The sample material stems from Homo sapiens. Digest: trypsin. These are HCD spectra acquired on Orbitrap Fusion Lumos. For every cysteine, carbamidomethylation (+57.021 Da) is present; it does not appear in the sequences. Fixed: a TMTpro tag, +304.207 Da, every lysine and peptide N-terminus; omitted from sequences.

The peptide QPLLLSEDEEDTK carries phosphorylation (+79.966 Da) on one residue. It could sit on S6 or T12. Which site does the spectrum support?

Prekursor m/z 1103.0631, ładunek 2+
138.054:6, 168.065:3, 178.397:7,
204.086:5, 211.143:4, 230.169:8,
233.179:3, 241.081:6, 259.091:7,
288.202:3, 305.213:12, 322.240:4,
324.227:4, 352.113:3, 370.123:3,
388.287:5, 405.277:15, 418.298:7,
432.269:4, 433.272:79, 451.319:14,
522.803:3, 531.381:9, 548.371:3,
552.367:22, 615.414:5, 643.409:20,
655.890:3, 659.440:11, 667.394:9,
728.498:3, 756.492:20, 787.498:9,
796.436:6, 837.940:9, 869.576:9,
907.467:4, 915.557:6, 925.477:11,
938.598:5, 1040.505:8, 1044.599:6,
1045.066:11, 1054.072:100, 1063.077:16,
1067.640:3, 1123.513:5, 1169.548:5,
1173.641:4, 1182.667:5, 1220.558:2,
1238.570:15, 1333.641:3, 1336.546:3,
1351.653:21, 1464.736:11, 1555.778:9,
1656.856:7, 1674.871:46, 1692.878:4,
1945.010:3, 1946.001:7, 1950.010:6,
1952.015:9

S6 accounts for y2 at 552.367, y3 at 667.394 and y5 at 925.477, which T12 cannot do. The position is S6, as in QPLLLS[Phospho]EDEEDTK.

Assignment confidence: 99%
Ions assigned: 1054.072 prec-H3PO4++, 433.272 b1, 1674.871 y12-H3PO4, 552.367 y2, 1351.653 y9-H3PO4, 756.492 b4, 643.409 b3, 1238.570 y8-H3PO4, 405.277 a1, 451.319 y1, 305.213 cleaved tag, 1464.736 y10-H3PO4, 925.477 y5, 869.576 b5, 1555.778 b11-H3PO4, 837.940 y12-H3PO4++, 667.394 y3, 1040.505 y6, 259.091 EE internal, 241.081 EE-H2O internal, 796.436 y4, 1169.548 y7, 615.414 a3, 1182.667 b8-H3PO4, 938.598 b6-H3PO4, 211.143 PL internal, 907.467 y5-H2O, 324.227 PLL internal, 728.498 a4, 1336.546 y8, 1067.640 b7-H3PO4